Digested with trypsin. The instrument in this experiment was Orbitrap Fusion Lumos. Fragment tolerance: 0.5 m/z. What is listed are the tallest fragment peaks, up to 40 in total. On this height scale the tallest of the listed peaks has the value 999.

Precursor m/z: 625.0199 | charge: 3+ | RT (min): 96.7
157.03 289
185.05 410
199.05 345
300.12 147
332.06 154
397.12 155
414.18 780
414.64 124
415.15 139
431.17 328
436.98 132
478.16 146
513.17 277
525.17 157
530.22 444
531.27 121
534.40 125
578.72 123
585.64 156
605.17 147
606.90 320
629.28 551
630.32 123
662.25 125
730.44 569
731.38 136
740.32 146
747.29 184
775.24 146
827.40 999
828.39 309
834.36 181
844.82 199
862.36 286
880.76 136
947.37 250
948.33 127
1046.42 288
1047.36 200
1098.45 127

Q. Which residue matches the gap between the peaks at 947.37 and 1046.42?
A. Delta = 99.05; match: valine (V) (residue mass 99.07).

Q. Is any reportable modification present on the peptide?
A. No modifications to list.

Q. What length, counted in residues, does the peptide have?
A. It has 18 residues.

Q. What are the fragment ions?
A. 157.03 = a2+ | 185.05 = b2+ | 300.12 = b3+ | 332.06 = y3+ | 414.18 = y8++ or y4-NH3+ | 431.17 = y4+ | 513.17 = y5-NH3+ | 525.17 = y15+++ | 530.22 = y5+ | 531.27 = y5+ isotope | 629.28 = y6+ | 630.32 = y6+ isotope | 662.25 = b6+ | 730.44 = y7+ | 731.38 = y7+ isotope | 775.24 = b7+ | 827.40 = y8+ | 828.39 = y8+ isotope | 844.82 = y16++ | 862.36 = a8+ | 880.76 = y17++ | 947.37 = b9+ | 948.33 = b9+ isotope | 1046.42 = b10+ | 1047.36 = b10+ isotope | 1098.45 = y11+

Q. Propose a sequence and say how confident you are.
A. IADAYKIDGVPTVVVQGK
How sure: very strong, 99%